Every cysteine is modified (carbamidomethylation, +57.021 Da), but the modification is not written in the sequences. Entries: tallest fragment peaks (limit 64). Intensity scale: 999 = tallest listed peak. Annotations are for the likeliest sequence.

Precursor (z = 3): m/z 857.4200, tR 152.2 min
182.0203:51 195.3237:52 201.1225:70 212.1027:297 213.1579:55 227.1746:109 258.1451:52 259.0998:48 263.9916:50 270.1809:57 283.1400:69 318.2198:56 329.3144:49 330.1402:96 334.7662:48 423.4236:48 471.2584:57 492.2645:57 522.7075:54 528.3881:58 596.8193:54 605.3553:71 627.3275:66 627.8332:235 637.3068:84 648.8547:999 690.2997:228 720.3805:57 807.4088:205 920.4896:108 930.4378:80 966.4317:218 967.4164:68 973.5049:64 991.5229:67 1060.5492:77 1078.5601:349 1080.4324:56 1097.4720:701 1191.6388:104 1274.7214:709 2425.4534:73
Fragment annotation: 492.2645 -> y4+, 605.3553 -> y5+, 720.3805 -> y6+, 807.4088 -> y7+, 920.4896 -> y8+, 991.5229 -> y9+, 1078.5601 -> y10+, 1191.6388 -> y11+, 259.0998 -> b2+, 330.1402 -> b3+, 637.3068 -> b6+, 966.4317 -> b9+, 1097.4720 -> b10+, 690.2997 -> b13++, 973.5049 -> y9-H2O+, 1060.5492 -> y10-H2O+, 1080.4324 -> b10-NH3+, 201.1225 -> internal-LS, 212.1027 -> internal-PN, 283.1400 -> internal-PNA
Possible peptides:
1. [+43.0058]-TNAVAHVDDMPNALSALSDLHAHK [0.99]
Chemical formula: C108H172N34O37S; Calculated monoisotopic mass: 2569.2343 Da; Error: +1.5 ppm; Matched intensity: 50%; Species: Homo sapiens; Neutral mass: 2569.238 Da

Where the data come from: The material is from Homo sapiens. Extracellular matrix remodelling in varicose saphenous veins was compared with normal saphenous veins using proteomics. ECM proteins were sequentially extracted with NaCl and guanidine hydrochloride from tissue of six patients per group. Conditions of this sample: material: saphenous vein tissue; clinical group: varicose vein; extract: 0.5 M NaCl extract. The fragments were produced by HCD.